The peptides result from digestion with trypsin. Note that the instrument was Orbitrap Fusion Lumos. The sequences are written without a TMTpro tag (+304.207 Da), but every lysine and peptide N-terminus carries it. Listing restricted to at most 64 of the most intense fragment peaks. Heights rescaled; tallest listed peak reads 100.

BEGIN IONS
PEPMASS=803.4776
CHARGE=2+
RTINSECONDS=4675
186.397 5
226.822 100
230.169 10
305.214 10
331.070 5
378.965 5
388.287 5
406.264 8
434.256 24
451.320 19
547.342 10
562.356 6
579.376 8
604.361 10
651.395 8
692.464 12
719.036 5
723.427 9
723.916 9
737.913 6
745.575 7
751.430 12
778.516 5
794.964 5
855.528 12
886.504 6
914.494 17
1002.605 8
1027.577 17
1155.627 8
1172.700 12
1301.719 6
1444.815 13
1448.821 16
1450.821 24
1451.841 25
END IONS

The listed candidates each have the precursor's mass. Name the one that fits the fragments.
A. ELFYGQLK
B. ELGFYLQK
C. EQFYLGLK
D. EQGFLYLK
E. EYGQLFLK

Choose B, ELGFYLQK. b and y ions matched to peaks: 7 for A, 13 for B, 4 for C, 4 for D and 4 for E.

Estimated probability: 0.99
Fragment assignments: 451.320 y1; 579.376 y2; 692.464 y3; 855.528 y4; 1002.605 y5; 1172.700 y7; 434.256 b1; 547.342 b2; 604.361 b3; 751.430 b4; 914.494 b5; 1027.577 b6; 1155.627 b7; 562.356 y2-NH3; 406.264 a1; 886.504 a5; 794.964 p-NH3++; 305.214 tag ion